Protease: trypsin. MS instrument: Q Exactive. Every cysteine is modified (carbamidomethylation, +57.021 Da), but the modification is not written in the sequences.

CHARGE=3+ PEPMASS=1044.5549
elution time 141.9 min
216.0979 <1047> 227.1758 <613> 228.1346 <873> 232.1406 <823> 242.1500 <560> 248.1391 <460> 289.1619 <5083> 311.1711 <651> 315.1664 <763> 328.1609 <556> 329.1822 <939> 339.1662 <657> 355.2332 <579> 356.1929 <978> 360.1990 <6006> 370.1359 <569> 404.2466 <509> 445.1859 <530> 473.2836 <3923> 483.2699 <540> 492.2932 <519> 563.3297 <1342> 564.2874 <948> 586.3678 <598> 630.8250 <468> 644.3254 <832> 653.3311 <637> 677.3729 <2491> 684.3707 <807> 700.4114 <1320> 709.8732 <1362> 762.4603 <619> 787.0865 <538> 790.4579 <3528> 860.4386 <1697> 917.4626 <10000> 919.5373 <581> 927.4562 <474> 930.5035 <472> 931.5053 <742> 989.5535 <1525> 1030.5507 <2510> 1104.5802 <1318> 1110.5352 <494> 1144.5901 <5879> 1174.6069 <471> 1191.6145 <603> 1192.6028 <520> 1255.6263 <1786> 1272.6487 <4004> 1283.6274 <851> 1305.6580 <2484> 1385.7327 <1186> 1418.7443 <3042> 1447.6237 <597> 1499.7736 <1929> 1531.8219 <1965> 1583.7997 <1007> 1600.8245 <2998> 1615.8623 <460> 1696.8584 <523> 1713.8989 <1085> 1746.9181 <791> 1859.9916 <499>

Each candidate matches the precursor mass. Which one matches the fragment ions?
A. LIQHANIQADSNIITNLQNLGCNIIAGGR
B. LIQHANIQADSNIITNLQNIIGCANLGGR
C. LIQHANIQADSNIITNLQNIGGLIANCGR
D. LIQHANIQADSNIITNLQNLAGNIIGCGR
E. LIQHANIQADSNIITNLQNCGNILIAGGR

A.

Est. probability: 99%
Assigned peaks: TN internal 216.0979, b2 227.1758, NI internal 228.1346, y2 232.1406, IQ internal 242.1500, y3 289.1619, ITN-18 internal 311.1711, SNI internal 315.1664, ITN internal 329.1822, b3 355.2332, NIQ internal 356.1929, y4 360.1990, NLGC internal 445.1859, y5 473.2836, b4 492.2932, b5 563.3297, y11-17^2 564.2874, y6 586.3678, b12-18^2 644.3254, b12^2 653.3311, b6 677.3729, y7 700.4114, b13^2 709.8732, a7 762.4603, b7 790.4579, y8 860.4386, y9 917.4626, b17^2 930.5035, b9 989.5535, y10 1030.5507, b10 1104.5802, y11 1144.5901, b11 1191.6145, y12-17 1255.6263, y12 1272.6487, b12 1305.6580, y13 1385.7327, b13 1418.7443, y14 1499.7736, b14 1531.8219, y15-17 1583.7997, y15 1600.8245, y16 1713.8989, b16 1746.9181, b17 1859.9916